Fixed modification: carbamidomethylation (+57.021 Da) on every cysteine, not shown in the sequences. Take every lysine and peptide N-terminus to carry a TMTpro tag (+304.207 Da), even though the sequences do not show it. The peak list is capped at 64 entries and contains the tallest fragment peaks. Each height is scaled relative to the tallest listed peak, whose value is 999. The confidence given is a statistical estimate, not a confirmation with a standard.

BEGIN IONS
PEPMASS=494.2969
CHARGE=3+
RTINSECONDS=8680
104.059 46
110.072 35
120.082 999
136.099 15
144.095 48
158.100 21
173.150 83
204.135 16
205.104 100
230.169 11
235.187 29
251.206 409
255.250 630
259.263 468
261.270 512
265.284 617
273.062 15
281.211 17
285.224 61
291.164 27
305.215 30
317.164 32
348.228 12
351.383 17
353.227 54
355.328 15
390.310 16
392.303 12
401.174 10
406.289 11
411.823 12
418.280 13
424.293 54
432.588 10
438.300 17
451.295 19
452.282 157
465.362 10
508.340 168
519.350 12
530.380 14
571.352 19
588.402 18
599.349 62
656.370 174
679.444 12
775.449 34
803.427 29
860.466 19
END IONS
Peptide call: FFGFGLGK
Probability: 0.80
Measured neutral mass: 1479.869 Da
Peak identities: 120.082 -> imm F, 305.215 -> cleaved tag, 452.282 -> b1, 508.340 -> y2, 571.352 -> a2, 599.349 -> b2, 656.370 -> b3, 860.466 -> b5

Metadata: Sample from Cricetulus griseus. Conditions of this sample: run type: fraction series; strain: CHO-K1 GS; material: cells; extract: tryptic peptides, high pH reversed-phase fraction; fraction: fraction 4. Enzyme: trypsin. The mass spectrometer used for acquisition was timsTOF Pro.